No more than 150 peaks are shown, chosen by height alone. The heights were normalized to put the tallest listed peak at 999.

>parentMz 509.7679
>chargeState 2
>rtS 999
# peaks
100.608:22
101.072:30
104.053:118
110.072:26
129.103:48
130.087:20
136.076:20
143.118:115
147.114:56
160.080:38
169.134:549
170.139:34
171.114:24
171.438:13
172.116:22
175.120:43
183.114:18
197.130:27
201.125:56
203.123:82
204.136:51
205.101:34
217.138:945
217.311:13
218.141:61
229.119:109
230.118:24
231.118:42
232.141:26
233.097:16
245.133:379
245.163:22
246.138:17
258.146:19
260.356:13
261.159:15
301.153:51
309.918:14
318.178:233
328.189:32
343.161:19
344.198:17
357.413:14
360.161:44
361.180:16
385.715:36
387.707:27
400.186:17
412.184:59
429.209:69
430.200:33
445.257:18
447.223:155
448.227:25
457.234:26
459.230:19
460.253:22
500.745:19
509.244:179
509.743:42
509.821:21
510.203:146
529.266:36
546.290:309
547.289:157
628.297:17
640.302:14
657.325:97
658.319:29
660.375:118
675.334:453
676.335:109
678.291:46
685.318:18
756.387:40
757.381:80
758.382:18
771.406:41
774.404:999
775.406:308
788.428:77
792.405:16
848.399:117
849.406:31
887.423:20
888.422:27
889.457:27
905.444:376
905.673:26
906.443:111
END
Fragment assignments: 774.40 -> y(7), 217.14 -> a(2), 675.33 -> y(6), 245.13 -> b(2), 905.44 -> y(8), 546.29 -> y(5), 775.41 -> y(7)+i, 318.18 -> y(3), 447.22 -> y(4), 104.05 -> imm M, 906.44 -> y(8)+i, 229.12 -> internal-VE, 676.34 -> y(6)+i, 657.33 -> y(6)-18, 203.12 -> internal-MV-28, 757.38 -> y(7)-17, 429.21 -> y(4)-18, 218.14 -> a(2)+i, 201.13 -> internal-VE-28, 147.11 -> y(1), 301.15 -> y(3)-17, 204.14 -> y(2), 129.10 -> y(1)-18, 360.16 -> internal-MVE, 231.12 -> internal-MV, 756.39 -> y(7)-18, 529.27 -> y(5)-17, 430.20 -> y(4)-17, 328.19 -> internal-VEV, 888.42 -> y(8)-17, 387.71 -> y(7)(2+), 457.23 -> internal-VEVE, 448.23 -> y(4)+i, 130.09 -> y(1)-17, 459.23 -> internal-MVEV, 343.16 -> internal-VEN, 758.38 -> y(7)-17+i, 246.14 -> b(2)+i, 400.19 -> internal-VENG, 344.20 -> b(3)
Possible sequences:
1. IMVEVENGK: 99%
Modified residues: none | Formula: C43H75N11O15S | Monoisotopic mass: 1017.5165 Da | Precursor error: +4.7 ppm | Share of listed intensity explained: 70% | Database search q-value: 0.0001 | Protein: Periplasmic [NiFe] hydrogenase large subunit (C3Y92_13770, A0A4V0YR16) | Observed mass: 1017.521 Da | Order taken from the database: none
Probable second peptide in the scan: MTQLSVEGR, charge 2, m/z 510.76; its peaks: 175.12 -> y(1), 232.14 -> y(2), 233.10 -> b(2), 460.25 -> y(4), 547.29 -> y(5), 660.38 -> y(6), 788.43 -> y(7)

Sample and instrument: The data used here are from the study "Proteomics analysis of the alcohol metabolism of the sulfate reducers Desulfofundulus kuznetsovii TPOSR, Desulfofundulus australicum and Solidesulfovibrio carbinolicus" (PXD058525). The sample: material: cells; genotype: wild type; treatment: electron donor: methanol; dose: 20 mM; medium: sulfate basal medium with cobalt and vitamin B12; time: mid-exponential phase. Digest: trypsin. Note that the data were acquired on Orbitrap Exploris 480 with HCD fragmentation.